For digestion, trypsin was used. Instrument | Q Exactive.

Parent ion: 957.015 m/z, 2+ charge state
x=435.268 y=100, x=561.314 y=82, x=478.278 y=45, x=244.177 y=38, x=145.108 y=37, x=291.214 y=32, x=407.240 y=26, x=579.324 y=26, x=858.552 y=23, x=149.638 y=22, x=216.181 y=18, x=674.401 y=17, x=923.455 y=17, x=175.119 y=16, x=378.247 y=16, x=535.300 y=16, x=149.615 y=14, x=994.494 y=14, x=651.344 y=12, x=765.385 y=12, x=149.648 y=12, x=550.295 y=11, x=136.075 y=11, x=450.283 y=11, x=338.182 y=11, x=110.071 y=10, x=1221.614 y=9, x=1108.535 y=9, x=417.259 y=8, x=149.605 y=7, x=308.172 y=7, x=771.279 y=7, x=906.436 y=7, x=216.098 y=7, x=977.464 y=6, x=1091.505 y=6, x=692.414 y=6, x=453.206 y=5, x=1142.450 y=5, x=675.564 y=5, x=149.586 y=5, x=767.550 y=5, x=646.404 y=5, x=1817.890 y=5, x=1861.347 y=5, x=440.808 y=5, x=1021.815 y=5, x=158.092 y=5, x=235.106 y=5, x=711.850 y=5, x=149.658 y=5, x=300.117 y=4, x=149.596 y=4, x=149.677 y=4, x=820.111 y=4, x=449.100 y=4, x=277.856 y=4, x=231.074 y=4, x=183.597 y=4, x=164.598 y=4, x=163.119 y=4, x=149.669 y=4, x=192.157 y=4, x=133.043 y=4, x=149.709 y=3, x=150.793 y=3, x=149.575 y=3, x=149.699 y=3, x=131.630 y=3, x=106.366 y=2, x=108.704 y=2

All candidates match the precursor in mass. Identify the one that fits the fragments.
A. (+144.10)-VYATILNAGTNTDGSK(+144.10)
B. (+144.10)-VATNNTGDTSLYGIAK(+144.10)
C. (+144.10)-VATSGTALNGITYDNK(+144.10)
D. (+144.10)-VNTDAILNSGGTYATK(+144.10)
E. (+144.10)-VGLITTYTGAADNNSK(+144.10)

(+144.10)-VYATILNAGTNTDGSK(+144.10), labeled A. Number of matched b and y ions: 15 for A, 2 for B, 2 for C, 2 for D and 3 for E.

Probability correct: 99%
Ions assigned: imm(Y) 136.075, cleaved tag 145.108, internal TN 216.098, a1+ 216.181, internal YA 235.106, b1+ 244.177, y1+ 291.214, y2+ 378.247, b2+ 407.240, y3-H2O+ 417.259, y3+ 435.268, a3+ 450.283, b3+ 478.278, y4+ 550.295, b4-H2O+ 561.314, b4+ 579.324, y5+ 651.344, b5-H2O+ 674.401, b5+ 692.414, y6+ 765.385, y8-NH3+ 906.436, y8+ 923.455, y9-NH3+ 977.464, y9+ 994.494, y10-NH3+ 1091.505, y10+ 1108.535, y11+ 1221.614